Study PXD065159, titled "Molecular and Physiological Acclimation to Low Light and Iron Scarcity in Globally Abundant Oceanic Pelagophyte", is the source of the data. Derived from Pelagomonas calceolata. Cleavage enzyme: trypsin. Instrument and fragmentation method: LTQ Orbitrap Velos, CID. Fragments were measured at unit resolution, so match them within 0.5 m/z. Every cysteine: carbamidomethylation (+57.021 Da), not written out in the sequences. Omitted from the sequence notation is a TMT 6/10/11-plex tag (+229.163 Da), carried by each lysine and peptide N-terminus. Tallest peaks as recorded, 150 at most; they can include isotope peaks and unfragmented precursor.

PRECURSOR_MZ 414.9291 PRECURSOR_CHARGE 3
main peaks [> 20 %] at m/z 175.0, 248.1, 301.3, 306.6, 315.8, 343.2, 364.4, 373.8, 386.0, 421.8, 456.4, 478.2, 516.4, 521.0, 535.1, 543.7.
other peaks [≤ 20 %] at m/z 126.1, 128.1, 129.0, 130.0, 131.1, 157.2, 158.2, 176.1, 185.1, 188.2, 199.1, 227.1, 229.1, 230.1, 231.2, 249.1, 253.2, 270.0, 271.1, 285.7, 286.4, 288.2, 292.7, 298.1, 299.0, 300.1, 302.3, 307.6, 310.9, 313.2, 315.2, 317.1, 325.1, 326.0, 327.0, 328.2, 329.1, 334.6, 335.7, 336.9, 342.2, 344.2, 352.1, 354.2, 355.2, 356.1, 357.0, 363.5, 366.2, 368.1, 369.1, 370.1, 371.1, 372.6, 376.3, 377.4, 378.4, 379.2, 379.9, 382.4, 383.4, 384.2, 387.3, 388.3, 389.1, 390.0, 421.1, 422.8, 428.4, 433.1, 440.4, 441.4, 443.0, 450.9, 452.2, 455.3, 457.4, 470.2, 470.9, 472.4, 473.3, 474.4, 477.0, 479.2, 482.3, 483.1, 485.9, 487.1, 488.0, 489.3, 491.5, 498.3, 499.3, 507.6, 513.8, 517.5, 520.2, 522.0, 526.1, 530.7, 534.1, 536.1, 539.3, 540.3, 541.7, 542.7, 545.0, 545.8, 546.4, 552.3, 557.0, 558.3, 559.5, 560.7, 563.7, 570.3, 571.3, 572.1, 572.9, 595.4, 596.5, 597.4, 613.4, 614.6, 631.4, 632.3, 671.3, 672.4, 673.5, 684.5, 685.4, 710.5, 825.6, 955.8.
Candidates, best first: {"LLRDDLLR": "99%"}
Elemental formula: C52[13C]4H100N15[15N]O15; Precursor mass error: -0.3 ppm; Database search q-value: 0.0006; Source protein: Aminoglycoside phosphotransferase domain-containing protein (PECAL_1P31300, A0A8J2SAQ7); Residues: 220-227; Taxon: Pelagomonas calceolata; Precursor neutral mass: 1241.765 Da; Residues the ladder does not order: none
Assignments:
| m/z | ion |
|---|---|
| 175.0 | y1 |
| 288.2 | y2 |
| 306.6 | b3^2 |
| 315.2 | a1 |
| 343.2 | b1 |
| 364.4 | b4^2 |
| 421.8 | b5^2 |
| 450.9 | y7^2 |
| 456.4 | b2 |
| 457.4 | b2 iso1 |
| 478.2 | b6^2 |
| 516.4 | y4 |
| 517.5 | y4 iso1 |
| 535.1 | b7^2 |
| 631.4 | y5 |
| 632.3 | y5 iso1 |